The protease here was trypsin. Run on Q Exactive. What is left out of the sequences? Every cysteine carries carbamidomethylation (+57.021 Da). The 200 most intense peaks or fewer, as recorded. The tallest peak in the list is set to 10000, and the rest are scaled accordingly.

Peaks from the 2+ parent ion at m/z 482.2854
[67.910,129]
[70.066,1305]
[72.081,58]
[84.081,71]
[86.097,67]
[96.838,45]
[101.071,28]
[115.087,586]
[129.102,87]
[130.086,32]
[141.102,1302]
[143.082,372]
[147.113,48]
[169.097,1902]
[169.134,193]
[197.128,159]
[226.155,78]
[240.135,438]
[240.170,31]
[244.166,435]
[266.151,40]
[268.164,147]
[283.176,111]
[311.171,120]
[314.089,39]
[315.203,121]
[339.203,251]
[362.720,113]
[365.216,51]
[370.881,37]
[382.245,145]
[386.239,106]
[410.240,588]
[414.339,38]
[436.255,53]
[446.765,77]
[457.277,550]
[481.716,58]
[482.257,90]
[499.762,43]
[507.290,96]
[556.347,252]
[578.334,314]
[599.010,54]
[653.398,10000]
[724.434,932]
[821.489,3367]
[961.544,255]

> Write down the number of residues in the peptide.
11 amino acid residues.

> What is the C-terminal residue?
K, lysine.

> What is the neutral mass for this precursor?
962.556 Da = 2 × (m/z − 1.00728).

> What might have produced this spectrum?
AAPAPVAAAPK
How sure: almost certain, 99%

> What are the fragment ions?
- imm. P, 70.066
- imm. V, 72.081
- imm. K-NH3, 84.081
- a(2), 115.087
- y(1)-H2O, 129.102
- y(1)-NH3, 130.086
- internal AP-CO, 141.102
- b(2), 143.082
- y(1), 147.113
- internal AP, 169.097
- internal PV-CO, 169.134
- internal PV, 197.128
- y(2)-H2O, 226.155
- b(3), 240.135
- y(2), 244.166
- internal PAP, 266.151
- internal APV, 268.164
- a(4), 283.176
- b(4), 311.171
- y(3), 315.203
- internal APVA, 339.203
- y(8)^2, 362.720
- internal PAPV, 365.216
- y(4), 386.239
- internal PVAAA, 410.240
- internal PAPVA, 436.255
- y(10)^2, 446.765
- y(5), 457.277
- b(6), 507.290
- y(6), 556.347
- b(7), 578.334
- y(7), 653.398
- y(8), 724.434
- y(9), 821.489

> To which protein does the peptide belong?
PTS system mannose-specific EIIAB component (manX, A0A0F6B2D7, Salmonella typhimurium), residues 137 to 147 (other genes whose proteins hold it: 4).